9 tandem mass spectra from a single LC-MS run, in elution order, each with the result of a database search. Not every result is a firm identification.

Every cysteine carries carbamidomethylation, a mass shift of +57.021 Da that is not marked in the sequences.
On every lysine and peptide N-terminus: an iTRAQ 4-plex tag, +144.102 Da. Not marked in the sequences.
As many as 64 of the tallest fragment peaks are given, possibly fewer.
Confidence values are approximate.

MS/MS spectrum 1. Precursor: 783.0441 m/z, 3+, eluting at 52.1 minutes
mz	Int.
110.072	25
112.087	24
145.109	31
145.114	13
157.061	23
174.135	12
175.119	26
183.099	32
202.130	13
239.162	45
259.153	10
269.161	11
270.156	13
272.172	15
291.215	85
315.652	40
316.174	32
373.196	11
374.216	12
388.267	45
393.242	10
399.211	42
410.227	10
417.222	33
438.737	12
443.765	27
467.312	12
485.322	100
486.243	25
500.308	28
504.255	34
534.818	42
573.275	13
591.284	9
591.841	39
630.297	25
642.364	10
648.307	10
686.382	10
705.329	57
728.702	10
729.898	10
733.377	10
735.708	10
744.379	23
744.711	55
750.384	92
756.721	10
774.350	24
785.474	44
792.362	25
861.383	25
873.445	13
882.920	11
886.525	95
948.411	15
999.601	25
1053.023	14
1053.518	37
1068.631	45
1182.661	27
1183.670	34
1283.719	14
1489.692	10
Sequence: GGGTSSGGSSSTNS[+79.9663]LTGSRPPK (almost certain)
Precursor error: +2.1 ppm
Matched intensity: 69%
Bond coverage: 15 of 21
Measured neutral mass: 2346.110 Da
Assignments: y3 485.322; y7 886.525; p-98(3+) 750.384; y1 291.215; b8 705.329; y9-98 1068.631; y2 388.267; y6 785.474; b4-18 399.211; y9-98(2+) 534.818; y10-98(2+) 591.841; b5 504.255; b4 417.222; b3 316.174; intact tag 145.109; y8(2+) 500.308; y7(2+) 443.765; b9 792.362; y8 999.601; b5-18 486.243; b7-18 630.297; b10-18 861.383; R-17 immonium 112.087; b9-18 774.350; b11-18 948.411; y11-98 1283.719; y17-98(2+) 873.445; b1 202.130; b6-18 573.275; y3-18 467.312; a1 174.135; b19-98(2+) 882.920; b7 648.307; y6(2+) 393.242; y11-98(2+) 642.364; b2 259.153; b6 591.284

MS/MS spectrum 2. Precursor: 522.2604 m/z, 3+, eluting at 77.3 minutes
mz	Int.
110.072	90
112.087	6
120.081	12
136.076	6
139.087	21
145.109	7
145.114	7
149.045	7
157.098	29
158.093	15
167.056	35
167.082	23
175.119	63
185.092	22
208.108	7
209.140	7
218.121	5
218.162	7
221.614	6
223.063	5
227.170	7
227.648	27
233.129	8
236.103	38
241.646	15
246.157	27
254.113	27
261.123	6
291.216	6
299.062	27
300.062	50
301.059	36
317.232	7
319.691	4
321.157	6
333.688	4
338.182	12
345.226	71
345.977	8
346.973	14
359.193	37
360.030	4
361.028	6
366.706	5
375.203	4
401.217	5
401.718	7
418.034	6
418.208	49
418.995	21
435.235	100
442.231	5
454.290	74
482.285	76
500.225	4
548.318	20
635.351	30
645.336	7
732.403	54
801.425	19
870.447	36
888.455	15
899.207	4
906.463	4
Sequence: TVHPSS[+79.9663]PSIPYR (almost certain)
Precursor error: +1.6 ppm
Matched intensity: 64%
Bond coverage: 10 of 11
Measured neutral mass: 1563.759 Da
Assignments: y3 435.235; H immonium 110.072; b3 482.285; a3 454.290; b2 345.226; y1 175.119; y6 732.403; y3-17 418.208; y5 635.351; int PS-28 157.098; b1 246.157; int PS-18 167.082; int PS 185.092; y4 548.318; y7-98 801.425; y1-17 158.093; b3(2+) 241.646; y8-98 888.455; y2 338.182; int PY-28 233.129; a1 218.162; intact tag 145.109; a2 317.232; Y immonium 136.076; R-17 immonium 112.087; y2-17 321.157; int PY 261.123; y3(2+) 218.121; y7-98(2+) 401.217; y6(2+) 366.706; b8-18(2+) 500.225; b5(2+) 333.688

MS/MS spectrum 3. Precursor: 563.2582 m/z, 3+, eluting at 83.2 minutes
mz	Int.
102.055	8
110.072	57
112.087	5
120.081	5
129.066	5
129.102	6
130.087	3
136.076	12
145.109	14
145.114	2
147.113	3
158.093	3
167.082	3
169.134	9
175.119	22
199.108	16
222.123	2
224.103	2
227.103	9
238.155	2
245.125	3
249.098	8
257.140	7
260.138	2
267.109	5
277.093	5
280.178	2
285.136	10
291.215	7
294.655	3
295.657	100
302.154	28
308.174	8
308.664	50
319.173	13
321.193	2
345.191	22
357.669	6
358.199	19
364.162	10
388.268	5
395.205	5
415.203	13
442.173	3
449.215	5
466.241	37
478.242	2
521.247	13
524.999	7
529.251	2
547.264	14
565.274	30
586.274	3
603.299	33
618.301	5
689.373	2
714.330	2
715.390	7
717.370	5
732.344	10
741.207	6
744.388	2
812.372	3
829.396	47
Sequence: YSTS[+79.9663]PVPEHFGSR (more likely than not); else YST[+79.9663]SPVPEHFGSR (less likely)
Measured neutral mass: 1686.753 Da
Assignments for the first candidate: H immonium 110.072; y7 829.396; y4 466.241; y5 603.299; b4-98 565.274; y5(2+) 302.154; y1 175.119; int PE-28 199.108; intact tag 145.109; y3 319.173; y7(2+) 415.203; Y immonium 136.076; y6 732.344; int HF 285.136; int PEH 364.162; int PE 227.103; b1 308.174; E immonium 102.055; int EH-18 249.098; int HF-28 257.140; y6-18(2+) 357.669; b2 395.205; int EH 267.109; y4-17 449.215; R-17 immonium 112.087; F immonium 120.081; y7-17 812.372; y2-17 245.125; y1-17 158.093; y5-17 586.274; b3-18 478.242; y6-18 714.330; a1 280.178

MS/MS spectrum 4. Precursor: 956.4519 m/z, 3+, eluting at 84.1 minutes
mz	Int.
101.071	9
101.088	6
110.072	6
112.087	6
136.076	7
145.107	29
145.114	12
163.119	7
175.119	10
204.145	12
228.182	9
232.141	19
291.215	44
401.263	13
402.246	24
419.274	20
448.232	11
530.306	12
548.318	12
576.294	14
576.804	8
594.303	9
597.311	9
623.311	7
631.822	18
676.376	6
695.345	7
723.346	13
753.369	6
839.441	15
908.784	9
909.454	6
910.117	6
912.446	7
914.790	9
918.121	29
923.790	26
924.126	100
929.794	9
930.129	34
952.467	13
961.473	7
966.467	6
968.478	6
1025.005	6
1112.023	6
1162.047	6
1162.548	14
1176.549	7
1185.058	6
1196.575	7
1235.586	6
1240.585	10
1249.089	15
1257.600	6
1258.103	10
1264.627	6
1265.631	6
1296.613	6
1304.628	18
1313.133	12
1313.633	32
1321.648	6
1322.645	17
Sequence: SFSQEASRRS[+79.9663]WGPAQEYQEQK (highly likely); else SFSQEAS[+79.9663]RRSWGPAQEYQEQK (less likely)
Precursor error: +2.1 ppm
Matched intensity: 42%
Bond coverage: 12 of 20
Measured neutral mass: 2866.334 Da
Assignments for the first candidate: y1 291.215; p-98(3+) 923.790; y2-17 402.246; y2 419.274; b1 232.141; b10-98(2+) 631.822; y10-17 1304.628; y5 839.441; b4-18 576.294; b5 723.346; y2-18 401.263; y3 548.318; y3-18 530.306; a1 204.145; b3-18 448.232; b9(2+) 597.311; b4 594.303; Q immonium 101.071; Y immonium 136.076; a5 695.345; y4 676.376; R-17 immonium 112.087; y6 968.478; y9 isotope 1265.631; y9 1264.627; b12-98(2+) 753.369; y10 1321.648

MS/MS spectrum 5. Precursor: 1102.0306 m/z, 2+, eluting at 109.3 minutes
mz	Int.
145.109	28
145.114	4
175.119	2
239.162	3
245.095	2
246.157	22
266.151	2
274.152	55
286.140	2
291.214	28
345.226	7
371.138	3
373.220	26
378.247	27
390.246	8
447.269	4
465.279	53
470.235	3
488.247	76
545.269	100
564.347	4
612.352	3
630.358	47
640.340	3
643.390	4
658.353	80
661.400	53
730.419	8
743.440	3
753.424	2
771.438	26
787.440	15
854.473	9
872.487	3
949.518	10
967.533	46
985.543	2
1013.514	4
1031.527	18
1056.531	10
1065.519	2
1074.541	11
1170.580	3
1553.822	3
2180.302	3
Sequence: EVDGLLTSDPM[+15.9949]GS[+79.9663]PVSSK (almost certain)
Precursor error: +4.3 ppm
Matched intensity: 88%
Bond coverage: 13 of 17
Measured neutral mass: 2202.047 Da
Assignments: b4 545.269; b5 658.353; b3 488.247; b1 274.152; y3 465.279; y5 661.400; a5 630.358; intact tag 145.109; y1 291.214; y2 378.247; b6 771.438; b2 373.220; a1 246.157; y9-98 1031.527; y7-98 787.440; b9 1074.541; b9-18 1056.531; b7-18 854.473; y6-98 730.419; a2 345.226; y4 564.347; y3-18 447.269; y5-18 643.390; a6 743.440; b7 872.487; b5-18 640.340; b3-18 470.235; b6-18 753.424; int PM[+15.9949] 245.095; int DGL 286.140

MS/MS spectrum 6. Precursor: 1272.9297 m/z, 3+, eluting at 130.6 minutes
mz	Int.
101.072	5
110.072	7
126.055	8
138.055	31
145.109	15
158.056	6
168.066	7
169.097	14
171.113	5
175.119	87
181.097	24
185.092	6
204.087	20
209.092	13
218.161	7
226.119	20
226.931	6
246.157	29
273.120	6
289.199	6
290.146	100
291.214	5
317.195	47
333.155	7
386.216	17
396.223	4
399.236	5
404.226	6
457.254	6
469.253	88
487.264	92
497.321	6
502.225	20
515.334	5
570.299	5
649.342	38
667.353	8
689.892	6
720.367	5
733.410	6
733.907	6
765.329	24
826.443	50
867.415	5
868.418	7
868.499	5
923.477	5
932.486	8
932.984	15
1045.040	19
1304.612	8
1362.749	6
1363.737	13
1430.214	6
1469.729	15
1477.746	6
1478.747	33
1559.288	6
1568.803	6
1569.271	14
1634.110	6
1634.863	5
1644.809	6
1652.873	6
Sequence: TAST[+79.9663]PT[+79.9663]PPQTGGSLEPQPNGESPQVAVIIRPDDR (highly likely)
Precursor error: -5.7 ppm
Matched intensity: 52%
Bond coverage: 10 of 33
Measured neutral mass: 3815.767 Da
Assignments: y2 290.146; b4-98 487.264; y1 175.119; y15(2+) 826.443; b2 317.195; b1 246.157; b6-98 765.329; y4 502.225; int PQ 226.119; intact tag 145.109; a1 218.161; y2-17 273.120; y12(2+) 689.892; y13(2+) isotope 733.907; b3 404.226; y13(2+) 733.410; a2 289.199; y28(2+) 1477.746; int SP 185.092; Q immonium 101.072; int VA 171.113; y15-17 1634.863; y17-17(2+) 923.477; int PQVA 396.223

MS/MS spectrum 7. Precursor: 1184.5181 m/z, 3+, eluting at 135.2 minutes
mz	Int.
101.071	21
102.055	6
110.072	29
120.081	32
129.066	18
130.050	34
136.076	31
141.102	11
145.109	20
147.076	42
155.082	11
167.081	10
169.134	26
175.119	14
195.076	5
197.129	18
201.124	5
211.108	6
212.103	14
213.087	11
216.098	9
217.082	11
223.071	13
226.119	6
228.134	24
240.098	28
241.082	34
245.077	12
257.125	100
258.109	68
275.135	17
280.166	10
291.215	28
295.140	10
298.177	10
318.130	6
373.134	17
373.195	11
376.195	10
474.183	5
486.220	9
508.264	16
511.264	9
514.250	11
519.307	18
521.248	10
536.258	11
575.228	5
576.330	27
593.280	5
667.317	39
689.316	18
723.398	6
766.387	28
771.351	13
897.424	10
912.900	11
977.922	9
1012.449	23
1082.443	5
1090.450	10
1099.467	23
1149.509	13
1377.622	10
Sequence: GSSYQVMDHLDYS[+79.9663]TNEENPVTTDEQIVQQ (about even); else GSSYQVMDHLDYST[+79.9663]NEENPVTTDEQIVQQ (less likely)
Measured neutral mass: 3550.532 Da
Assignments for the first candidate: y2-18 257.125; y2-17 258.109; y1 147.076; b5 667.317; y1-17 130.050; Y immonium 136.076; H immonium 110.072; b6 766.387; b8 1012.449; Q immonium 101.071; intact tag 145.109; y1-18 129.066; b11(2+) 689.316; int NEE 373.134; y2 275.135; b9 1149.509; b15-98(2+) 912.900; int PVTTD 514.250; b7 897.424; b4-18 521.248; b3 376.195; int PVT-18 280.166; int PVT 298.177; b11 1377.622; int DEQI 486.220; E immonium 102.055; int TTD 318.130; int TNEE 474.183

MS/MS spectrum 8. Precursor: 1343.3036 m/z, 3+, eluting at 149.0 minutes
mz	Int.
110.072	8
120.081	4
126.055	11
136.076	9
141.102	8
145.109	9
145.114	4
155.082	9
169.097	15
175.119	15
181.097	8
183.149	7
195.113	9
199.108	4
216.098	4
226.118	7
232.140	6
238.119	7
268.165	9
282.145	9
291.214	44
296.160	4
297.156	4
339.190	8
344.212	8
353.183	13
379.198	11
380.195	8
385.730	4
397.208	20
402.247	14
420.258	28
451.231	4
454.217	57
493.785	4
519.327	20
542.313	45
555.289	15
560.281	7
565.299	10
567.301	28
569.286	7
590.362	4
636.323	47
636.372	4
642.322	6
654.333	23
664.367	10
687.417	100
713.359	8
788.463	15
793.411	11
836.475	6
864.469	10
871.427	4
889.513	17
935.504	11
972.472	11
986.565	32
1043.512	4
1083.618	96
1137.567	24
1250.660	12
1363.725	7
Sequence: GHDLSPLASDILTNTS[+79.9663]GSM[+15.9949]DEGDDYLPPTTPAVEK (less likely); else GHDLSPLASDILTNTSGS[+79.9663]M[+15.9949]DEGDDYLPPTTPAVEK (less likely); else GHDLSPLASDILTNT[+79.9663]SGSM[+15.9949]DEGDDYLPPTTPAVEK (less likely); else GHDLSPLASDILT[+79.9663]NTSGSM[+15.9949]DEGDDYLPPTTPAVEK (less likely)
Measured neutral mass: 4026.889 Da
Assignments for the first candidate: y5 687.417; y9 1083.618; b3 454.217; b5-18 636.323; y9(2+) 542.313; y1 291.214; y8 986.565; b4 567.301; y2 420.258; b10 1137.567; b5 654.333; y3 519.327; int PPTT 397.208; y7 889.513; y6 788.463; int PA 169.097; y2-18 402.247; b11 1250.660; b8 935.504; int PPTTPA 565.299; b7 864.469; int PP 195.113; Y immonium 136.076; intact tag 145.109; int PAV 268.165; b2 339.190; H immonium 110.072; y5(2+) 344.212; int PT-18 181.097; int PA-28 141.102; b10-18(2+) 560.281; b10(2+) 569.286; b12 1363.725; a7 836.475; y4 590.362; int PT 199.108; y6-18(2+) 385.730; y8(2+) 493.785; int TN 216.098; int PPT 296.160

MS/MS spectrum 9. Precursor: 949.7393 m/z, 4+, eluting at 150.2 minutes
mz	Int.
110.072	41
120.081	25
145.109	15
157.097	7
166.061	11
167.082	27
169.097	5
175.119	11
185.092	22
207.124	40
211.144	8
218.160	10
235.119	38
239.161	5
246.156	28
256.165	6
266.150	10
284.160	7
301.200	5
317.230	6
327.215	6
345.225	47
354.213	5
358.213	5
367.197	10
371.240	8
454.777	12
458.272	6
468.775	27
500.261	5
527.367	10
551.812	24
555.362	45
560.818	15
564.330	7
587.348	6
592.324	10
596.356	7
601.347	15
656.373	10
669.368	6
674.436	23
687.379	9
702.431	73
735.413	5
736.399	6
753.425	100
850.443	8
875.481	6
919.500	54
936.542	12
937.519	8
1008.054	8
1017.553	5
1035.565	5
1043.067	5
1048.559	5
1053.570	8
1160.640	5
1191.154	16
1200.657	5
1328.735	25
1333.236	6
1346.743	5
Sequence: TVPLFPHPS[+79.9663]VPSLSPTESKPALQPS[+79.9663]PPTSPVR (highly likely); else TVPLFPHPSVPSLS[+79.9663]PTESKPALQPS[+79.9663]PPTSPVR (less likely)
Precursor error: -0.3 ppm
Matched intensity: 83%
Bond coverage: 10 of 31
Measured neutral mass: 3794.928 Da
Assignments for the first candidate: y7 753.425; b5 702.431; y9-98 919.500; b2 345.225; b4 555.362; H immonium 110.072; int PH-28 207.124; int PH 235.119; b1 246.156; int PS-18 167.082; b7(2+) 468.775; y13-98 1328.735; F immonium 120.081; b9-98(2+) 551.812; a5 674.436; int PS 185.092; b10-98(2+) 601.347; intact tag 145.109; b7 936.542; y1 175.119; int PLFPH 592.324; y6 656.373; a4 527.367; a1 218.160; int VPS-18 266.150; int PTESK 687.379; int PL 211.144; y18-98(2+) 1008.054; y3 371.240; int PS-28 157.097; int VPS 284.160; a2 317.230; y7-17 736.399; y4 458.272; b2-18 327.215; int PLF 358.213; int PA 169.097; y3-17 354.213; y11-98 1160.640; y7-18 735.413

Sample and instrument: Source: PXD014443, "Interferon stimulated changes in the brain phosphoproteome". This sample is of Mus musculus origin. Conditions of this sample: material: primary astrocytes; extract: singly phosphorylated peptides; fraction: 2. The proteins underwent trypsin digestion. Acquired on Q Exactive.